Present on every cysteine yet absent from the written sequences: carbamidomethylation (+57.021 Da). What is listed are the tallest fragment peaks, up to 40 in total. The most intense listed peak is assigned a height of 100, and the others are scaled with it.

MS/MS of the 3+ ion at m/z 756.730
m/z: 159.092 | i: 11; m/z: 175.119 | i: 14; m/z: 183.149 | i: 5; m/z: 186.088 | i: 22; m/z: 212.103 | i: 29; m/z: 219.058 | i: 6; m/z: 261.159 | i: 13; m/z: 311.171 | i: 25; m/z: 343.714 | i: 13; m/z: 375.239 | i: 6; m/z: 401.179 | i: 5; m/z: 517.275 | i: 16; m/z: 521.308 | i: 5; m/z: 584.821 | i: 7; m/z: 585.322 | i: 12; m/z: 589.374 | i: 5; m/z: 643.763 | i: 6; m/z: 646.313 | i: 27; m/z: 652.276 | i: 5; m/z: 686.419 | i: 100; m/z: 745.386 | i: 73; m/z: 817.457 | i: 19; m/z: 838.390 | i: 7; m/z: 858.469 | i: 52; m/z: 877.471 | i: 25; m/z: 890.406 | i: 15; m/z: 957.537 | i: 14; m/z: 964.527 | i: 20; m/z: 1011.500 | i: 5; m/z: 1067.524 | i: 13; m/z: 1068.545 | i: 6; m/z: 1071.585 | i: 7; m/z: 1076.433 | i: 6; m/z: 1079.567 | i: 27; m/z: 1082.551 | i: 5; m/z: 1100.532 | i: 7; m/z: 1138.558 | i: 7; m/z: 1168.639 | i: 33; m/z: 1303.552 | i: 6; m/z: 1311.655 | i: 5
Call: GQVFDQSGAPLPNVIVEVQDR 99%
Modified residues: none | Elemental formula: C99H158N28O33 | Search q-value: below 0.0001 | Source protein: Carboxypeptidase M (Cpm, Q80V42) | Observed mass: 2267.168 Da | Order taken from the database: G1-Q2, V3-A9, P10-L11, V18-D20
Identified fragments: 745.386 is y6 | 858.469 is y7 | 1168.639 is y10 | 212.103 is internal PN | 646.313 is y5 | 311.171 is internal PNV | 186.088 is b2 | 517.275 is y4 | 890.406 is b9 | 175.119 is y1 | 957.537 is y8 | 1071.585 is y9 | 1100.532 is b11 | 584.821 is y10^2+ | 401.179 is y3-NH3 | 521.308 is internal PLPNV

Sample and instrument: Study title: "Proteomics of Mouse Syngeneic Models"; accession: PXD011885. The origin of the sample is Mus musculus. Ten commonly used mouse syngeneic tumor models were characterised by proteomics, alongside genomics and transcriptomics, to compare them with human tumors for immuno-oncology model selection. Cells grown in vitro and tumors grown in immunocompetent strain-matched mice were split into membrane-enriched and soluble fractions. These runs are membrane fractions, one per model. Recorded for this sample: strain: A20; tumor type: B cell lymphoma; extract: membrane-enriched fraction. Enzyme used for proteolysis: trypsin. Acquisition details: instrument Q Exactive, fragmentation HCD.